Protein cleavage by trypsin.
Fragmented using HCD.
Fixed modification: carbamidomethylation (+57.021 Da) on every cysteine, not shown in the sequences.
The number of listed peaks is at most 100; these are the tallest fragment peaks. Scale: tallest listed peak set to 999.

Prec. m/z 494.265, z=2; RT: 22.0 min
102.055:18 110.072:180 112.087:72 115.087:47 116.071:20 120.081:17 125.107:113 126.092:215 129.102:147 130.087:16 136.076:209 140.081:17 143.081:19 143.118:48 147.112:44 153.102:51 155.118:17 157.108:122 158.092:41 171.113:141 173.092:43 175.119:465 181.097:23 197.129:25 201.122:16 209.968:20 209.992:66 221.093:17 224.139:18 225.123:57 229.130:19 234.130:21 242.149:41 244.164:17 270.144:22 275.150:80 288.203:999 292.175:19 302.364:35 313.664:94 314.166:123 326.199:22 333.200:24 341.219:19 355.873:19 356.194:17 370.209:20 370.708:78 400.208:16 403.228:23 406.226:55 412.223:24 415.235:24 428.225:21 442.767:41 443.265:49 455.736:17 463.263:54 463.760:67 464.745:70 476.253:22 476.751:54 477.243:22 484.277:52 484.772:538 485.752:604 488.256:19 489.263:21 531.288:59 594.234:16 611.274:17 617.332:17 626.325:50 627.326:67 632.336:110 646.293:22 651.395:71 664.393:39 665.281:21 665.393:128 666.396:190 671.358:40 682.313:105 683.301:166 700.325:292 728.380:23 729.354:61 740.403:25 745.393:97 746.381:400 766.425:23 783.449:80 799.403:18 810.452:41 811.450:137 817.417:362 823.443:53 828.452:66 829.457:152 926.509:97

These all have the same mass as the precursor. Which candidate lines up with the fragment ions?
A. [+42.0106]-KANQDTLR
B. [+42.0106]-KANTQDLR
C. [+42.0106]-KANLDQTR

[+42.0106]-KANTQDLR, listed as B. How many b and y ions match? 9 for A, 11 for B and 7 for C.

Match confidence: confident
Fragment assignments:
175.119 → y1 +R
288.203 → y2 +L
403.228 → y3 +D
531.288 → y4 +Q
632.336 → y5 +T
746.381 → y6 +N
817.417 → y7 +A
171.113 → b1 +[+42.0106]-K
242.149 → b2 +A
356.194 → b3 +N
700.325 → b6 +TQD
157.108 → y1-H2O
158.092 → y1-NH3
729.354 → y6-NH3
799.403 → y7-H2O
400.208 → y7-H2O++
224.139 → b2-H2O
225.123 → b2-NH3
682.313 → b6-H2O
683.301 → b6-NH3
143.118 → a1
485.752 → p-NH3++
112.087 → imm(R-NH3)